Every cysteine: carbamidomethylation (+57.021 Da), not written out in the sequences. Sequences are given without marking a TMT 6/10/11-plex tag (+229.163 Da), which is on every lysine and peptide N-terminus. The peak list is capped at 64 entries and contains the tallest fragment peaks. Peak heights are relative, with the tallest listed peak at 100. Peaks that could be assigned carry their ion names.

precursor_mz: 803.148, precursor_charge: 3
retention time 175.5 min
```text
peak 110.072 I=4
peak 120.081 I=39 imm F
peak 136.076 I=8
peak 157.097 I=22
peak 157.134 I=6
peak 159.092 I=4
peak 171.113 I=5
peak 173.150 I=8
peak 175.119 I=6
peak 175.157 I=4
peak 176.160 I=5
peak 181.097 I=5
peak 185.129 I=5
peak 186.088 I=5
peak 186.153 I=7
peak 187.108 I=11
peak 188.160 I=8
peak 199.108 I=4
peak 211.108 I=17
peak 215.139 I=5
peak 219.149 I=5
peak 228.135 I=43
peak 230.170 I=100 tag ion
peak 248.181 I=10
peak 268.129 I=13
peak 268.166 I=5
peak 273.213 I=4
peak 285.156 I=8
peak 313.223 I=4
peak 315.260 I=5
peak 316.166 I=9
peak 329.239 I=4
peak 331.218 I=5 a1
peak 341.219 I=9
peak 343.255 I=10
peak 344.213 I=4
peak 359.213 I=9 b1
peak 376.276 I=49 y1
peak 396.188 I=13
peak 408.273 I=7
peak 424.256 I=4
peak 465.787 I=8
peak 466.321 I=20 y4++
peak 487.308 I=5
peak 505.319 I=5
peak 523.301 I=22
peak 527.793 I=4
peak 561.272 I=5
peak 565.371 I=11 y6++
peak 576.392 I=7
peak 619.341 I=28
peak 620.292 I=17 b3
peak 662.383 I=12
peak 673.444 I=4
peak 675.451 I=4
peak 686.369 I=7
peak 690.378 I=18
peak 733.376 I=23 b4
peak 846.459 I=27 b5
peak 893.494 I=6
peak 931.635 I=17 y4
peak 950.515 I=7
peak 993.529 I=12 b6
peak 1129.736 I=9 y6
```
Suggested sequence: ECTIIFVSVPTPTKK (99%)
PTMs: only the fixed ones
Monoisotopic mass: 2406.4165 Da
Neutral mass: 2406.422 Da

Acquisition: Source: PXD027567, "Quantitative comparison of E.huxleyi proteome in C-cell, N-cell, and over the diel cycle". The sample derives from Emiliania huxleyi. Digest: trypsin. Tandem mass spectra were obtained on Q Exactive HF by means of HCD fragmentation.